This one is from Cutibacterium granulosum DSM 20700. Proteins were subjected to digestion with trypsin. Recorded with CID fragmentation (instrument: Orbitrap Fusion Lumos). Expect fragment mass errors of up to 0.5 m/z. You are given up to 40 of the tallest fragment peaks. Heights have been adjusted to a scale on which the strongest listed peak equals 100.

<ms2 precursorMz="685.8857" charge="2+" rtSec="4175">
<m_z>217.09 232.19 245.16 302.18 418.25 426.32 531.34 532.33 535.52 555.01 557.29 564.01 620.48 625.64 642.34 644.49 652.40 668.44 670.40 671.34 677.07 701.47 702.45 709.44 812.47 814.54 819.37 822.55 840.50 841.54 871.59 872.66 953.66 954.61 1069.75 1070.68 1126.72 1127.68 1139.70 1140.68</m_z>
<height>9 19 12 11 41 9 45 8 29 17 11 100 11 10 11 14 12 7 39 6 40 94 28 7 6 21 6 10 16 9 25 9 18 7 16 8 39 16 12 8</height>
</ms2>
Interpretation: MLGPTGIGILWGR
Confidence: confident
Other candidates: none in contention
Monoisotopic mass: 1369.7540 Da | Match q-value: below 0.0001 | Neutral mass: 1369.757 Da | Order taken from the database: P4-T5, G12-R13
Ions assigned:
217.09 → a2
232.19 → y2
245.16 → b2
302.18 → b3
418.25 → y3
531.34 → y4
532.33 → y4 M+1
535.52 → y10²⁺
555.01 → y11-H2O²⁺
557.29 → b6
564.01 → y11²⁺
620.48 → y12²⁺
644.49 → y5
652.40 → b7-H2O
670.40 → b7
671.34 → b7 M+1
677.07 → precursor-H2O²⁺
701.47 → y6
702.45 → y6 M+1
709.44 → b8-H2O
812.47 → a9
814.54 → y7
822.55 → b9-H2O
840.50 → b9
841.54 → b9 M+1
871.59 → y8
872.66 → y8 M+1
953.66 → b10
1069.75 → y10
1070.68 → y10 M+1
1126.72 → y11
1127.68 → y11 M+1
1139.70 → b11
1140.68 → b11 M+1